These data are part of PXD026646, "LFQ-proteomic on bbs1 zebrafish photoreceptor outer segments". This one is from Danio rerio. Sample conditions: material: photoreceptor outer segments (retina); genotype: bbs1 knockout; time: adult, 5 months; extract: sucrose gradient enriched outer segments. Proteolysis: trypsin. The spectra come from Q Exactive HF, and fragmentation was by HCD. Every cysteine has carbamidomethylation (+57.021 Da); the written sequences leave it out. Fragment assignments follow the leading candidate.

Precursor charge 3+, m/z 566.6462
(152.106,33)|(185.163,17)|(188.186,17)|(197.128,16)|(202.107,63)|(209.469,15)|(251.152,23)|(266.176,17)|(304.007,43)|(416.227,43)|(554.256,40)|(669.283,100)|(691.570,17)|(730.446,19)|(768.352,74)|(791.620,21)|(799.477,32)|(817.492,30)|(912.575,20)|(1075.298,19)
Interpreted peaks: [(554.26, "y4"), (669.28, "y5 +D"), (768.35, "y6 +V"), (251.15, "b2 +IH"), (817.49, "b8"), (799.48, "b8-18"), (197.13, "PV internal")]
Peptide: IHPVVLASIVDSYER, fairly high
Mods: none | Monoisotopic mass: 1696.9148 Da | Bond coverage: 5 of 14